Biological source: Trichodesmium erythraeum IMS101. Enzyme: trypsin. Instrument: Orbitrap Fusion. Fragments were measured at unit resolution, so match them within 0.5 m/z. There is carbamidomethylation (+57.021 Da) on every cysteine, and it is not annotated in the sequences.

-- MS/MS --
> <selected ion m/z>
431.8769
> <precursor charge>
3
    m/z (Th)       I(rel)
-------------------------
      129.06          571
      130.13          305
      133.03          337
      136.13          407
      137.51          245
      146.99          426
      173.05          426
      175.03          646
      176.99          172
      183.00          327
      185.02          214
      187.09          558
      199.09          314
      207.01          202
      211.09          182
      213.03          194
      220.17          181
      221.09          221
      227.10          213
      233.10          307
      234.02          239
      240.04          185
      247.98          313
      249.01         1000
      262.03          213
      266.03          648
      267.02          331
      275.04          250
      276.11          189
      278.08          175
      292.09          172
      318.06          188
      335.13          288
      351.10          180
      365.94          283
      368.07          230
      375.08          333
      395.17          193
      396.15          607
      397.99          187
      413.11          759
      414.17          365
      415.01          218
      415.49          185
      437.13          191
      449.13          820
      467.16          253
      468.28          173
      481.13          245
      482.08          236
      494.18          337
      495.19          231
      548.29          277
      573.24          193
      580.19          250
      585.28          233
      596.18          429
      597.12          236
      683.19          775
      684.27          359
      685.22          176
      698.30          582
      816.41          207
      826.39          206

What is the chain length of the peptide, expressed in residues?
Its length is 10 residues.

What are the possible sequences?
QHFVVSFNCR
Certainty: confident, 99%
Also possible: none

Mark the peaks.
y(1) at 175.03 | b(3)^2+ at 207.01 | b(2) at 266.03 | y(2)-17 at 318.06 | y(2) at 335.13 | b(3) at 413.11 | y(3) at 449.13 | b(4)-18 at 494.18 | y(4) at 596.18 | y(5) at 683.19 | y(5) 13C at 684.27 | b(6) at 698.30

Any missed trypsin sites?
No site was missed.

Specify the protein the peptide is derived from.
FAD-dependent thymidylate synthase (Tery_2082, Q113K1), residues 397 to 406.